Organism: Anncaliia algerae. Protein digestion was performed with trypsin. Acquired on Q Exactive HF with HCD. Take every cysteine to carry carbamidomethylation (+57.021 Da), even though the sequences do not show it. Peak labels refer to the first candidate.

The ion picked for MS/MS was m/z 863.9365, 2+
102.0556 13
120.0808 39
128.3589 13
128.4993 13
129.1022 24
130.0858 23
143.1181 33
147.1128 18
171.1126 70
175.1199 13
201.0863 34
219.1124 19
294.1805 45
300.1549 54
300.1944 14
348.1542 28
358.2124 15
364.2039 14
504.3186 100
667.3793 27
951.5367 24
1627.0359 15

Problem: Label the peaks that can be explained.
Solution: imm. E = 102.0556; imm. F = 120.0808; y1-H2O = 129.1022; y1-NH3 = 130.0858; a2 = 143.1181; y1 = 147.1128; b2 = 171.1126; internal AE = 201.0863; internal FA = 219.1124; y2 = 294.1805; b3 = 300.1549; internal AEF = 348.1542; internal PIF = 358.2124; y4 = 504.3186; y5 = 667.3793; y8 = 951.5367

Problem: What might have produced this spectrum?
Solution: VAEFAEEGVQYPIFK [0.99]

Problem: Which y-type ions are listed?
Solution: y1, y2, y4, y5 and y8.

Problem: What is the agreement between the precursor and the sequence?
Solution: Error in ppm: -1.7 (calculated m/z 863.9380).